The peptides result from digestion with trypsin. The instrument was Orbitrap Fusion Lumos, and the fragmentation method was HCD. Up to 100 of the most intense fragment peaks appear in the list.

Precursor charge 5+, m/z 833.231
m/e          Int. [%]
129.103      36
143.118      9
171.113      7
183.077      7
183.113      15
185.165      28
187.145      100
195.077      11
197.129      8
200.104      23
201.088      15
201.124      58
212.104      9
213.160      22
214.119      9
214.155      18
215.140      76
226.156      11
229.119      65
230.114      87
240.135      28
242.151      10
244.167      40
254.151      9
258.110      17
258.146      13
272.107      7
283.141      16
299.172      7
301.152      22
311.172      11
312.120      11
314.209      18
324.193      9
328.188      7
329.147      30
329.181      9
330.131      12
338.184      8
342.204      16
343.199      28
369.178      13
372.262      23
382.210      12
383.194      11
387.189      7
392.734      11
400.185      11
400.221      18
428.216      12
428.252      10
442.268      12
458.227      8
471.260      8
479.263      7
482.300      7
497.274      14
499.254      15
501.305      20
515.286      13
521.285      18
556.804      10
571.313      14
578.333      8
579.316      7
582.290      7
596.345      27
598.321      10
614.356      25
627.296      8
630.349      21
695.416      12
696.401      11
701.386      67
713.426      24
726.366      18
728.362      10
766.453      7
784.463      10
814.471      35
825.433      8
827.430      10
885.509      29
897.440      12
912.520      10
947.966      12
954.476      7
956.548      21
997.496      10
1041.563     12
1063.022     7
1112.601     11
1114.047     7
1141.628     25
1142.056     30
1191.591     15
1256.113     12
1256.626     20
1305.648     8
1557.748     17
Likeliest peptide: TLVNSVVAQEAVTQIVEVGTMVTHVGDENGQAAIAEEKPK, 0.90
Elemental formula: C178H297N49O63S
Assignments:
244.167	y_2
372.262	y_3
501.305	y_4
630.349	y_5
701.386	y_6
814.471	y_7
885.509	y_8
956.548	y_9
1141.628	y_11
571.313	y_11^2
215.140	b_2
314.209	b_3
428.252	b_4
515.286	b_5
614.356	b_6
713.426	b_7
784.463	b_8
912.520	b_9
1041.563	b_10
1112.601	b_11
129.103	y_1-18
226.156	y_2-18
242.151	y_4-18^2
197.129	b_2-18
497.274	b_5-18
596.345	b_6-18
695.416	b_7-18
696.401	b_7-17
766.453	b_8-18
187.145	a_2
240.135	int VGT-18
258.146	int VGT
283.141	int VNS-18
299.172	int VAQ
301.152	int VNS
311.172	int VTQ-18
312.120	int AEE-18
324.193	int IVE-18
328.188	int VEV
329.147	int AQE
329.181	int VTQ
330.131	int AEE
338.184	int VTH
342.204	int IVE
343.199	int TQI
369.178	int EEK-18
387.189	int EEK
400.185	int AQEA
400.221	int VNSV
428.216	int VAQE
442.268	int VTQI
458.227	int AEEK